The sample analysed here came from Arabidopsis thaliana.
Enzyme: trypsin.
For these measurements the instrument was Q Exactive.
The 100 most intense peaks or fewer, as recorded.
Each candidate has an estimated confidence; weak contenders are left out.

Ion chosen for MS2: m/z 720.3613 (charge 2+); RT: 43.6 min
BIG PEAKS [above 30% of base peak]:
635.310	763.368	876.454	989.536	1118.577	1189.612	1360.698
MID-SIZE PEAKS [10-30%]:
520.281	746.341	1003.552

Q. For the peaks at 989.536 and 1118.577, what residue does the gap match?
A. The gap is 129.041, which matches glutamate (E), residue mass 129.043.

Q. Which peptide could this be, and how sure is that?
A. SYAELLQDLMEK (99%)

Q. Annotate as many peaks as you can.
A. 520.28 -> y4; 635.31 -> y5; 746.34 -> y6-17; 763.37 -> y6; 876.45 -> y7; 989.54 -> y8; 1118.58 -> y9; 1189.61 -> y10

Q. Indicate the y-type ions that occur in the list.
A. y4, y5, y6, y7, y8, y9 and y10.

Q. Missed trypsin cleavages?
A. None.

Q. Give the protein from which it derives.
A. Protein transport protein SEC31 homolog B (SEC31B, Q8L611), residues 709 to 720; it is shared, with other genes numbering 4.